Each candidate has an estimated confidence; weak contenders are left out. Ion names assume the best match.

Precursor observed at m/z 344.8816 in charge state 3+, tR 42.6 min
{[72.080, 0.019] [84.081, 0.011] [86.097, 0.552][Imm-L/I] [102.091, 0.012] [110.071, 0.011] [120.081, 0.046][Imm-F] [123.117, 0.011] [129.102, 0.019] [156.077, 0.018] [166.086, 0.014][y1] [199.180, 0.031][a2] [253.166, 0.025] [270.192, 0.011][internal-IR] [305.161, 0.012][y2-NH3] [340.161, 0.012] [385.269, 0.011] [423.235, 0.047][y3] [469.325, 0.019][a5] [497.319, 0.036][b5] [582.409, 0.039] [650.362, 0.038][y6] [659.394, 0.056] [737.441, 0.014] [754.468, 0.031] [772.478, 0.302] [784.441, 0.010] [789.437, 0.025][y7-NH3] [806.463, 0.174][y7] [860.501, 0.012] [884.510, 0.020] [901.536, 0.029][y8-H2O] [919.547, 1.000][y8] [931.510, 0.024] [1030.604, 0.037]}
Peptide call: IIRGGLTRF
ID confidence: 99%
Explained intensity: 75% | Cleavages seen: 6 of 8 | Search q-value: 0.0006 | From protein: Pre-mRNA-splicing factor SYF1 (XAB2, Q9HCS7) | Position in protein: 243-251 | Species: Homo sapiens | Observed mass: 1031.623 Da | Order taken from the database: T7-R8

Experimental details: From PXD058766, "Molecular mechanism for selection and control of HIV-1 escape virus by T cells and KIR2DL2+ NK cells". Species in the dataset: Homo sapiens and Human immunodeficiency virus 1. The study examines how HLA-C*12:02-restricted CD8+ T cells select an HIV-1 Pol escape mutant (PolV472A) and how KIR2DL2+ NK cells recognise cells infected with it. HLA class I immunopeptidomes were profiled from CD4.221-C*12:02 cells infected with wild-type NL4-3 or the PolV472A mutant virus, each sample split into odd and even HPLC fraction pools. Sample details: strain: CD4.221-C*12:02; material: B lymphoblastoid cells; treatment: HIV-1 NL4-3 PolV472A infection; genotype: virus Pol V472A mutant; time: 3 days post infection; extract: HLA class I peptides (W6/32 immunoprecipitation); fraction: even fraction pool. A protease was not used on the sample before the peptides were measured. Note that the instrument was Q Exactive HF.